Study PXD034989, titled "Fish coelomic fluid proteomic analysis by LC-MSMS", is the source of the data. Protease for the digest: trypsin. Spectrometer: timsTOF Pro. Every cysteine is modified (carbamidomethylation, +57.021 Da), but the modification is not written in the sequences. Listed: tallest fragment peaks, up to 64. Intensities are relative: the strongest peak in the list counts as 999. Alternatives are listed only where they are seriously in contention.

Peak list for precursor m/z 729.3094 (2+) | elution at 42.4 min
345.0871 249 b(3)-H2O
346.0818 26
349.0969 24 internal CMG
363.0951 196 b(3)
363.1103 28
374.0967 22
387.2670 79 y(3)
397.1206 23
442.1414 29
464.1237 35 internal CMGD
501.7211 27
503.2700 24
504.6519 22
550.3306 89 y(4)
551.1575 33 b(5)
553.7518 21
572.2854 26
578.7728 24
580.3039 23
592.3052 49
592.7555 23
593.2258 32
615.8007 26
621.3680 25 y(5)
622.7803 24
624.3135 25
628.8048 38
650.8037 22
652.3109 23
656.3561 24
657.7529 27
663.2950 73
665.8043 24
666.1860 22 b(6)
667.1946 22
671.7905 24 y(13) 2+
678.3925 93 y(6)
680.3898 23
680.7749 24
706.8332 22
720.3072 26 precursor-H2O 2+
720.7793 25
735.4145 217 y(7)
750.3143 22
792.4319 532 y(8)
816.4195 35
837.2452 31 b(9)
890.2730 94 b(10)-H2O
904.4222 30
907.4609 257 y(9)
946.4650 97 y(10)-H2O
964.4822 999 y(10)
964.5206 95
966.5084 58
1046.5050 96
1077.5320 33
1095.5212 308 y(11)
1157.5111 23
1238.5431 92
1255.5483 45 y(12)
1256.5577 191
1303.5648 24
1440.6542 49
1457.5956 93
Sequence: DSCMGDGGGAYVLR
How sure: 99%
Could also be: none in contention
Mods: only the fixed ones
Precursor error: -2.2 ppm
Neutral mass: 1456.604 Da
Stretches of unproven order: V12-R14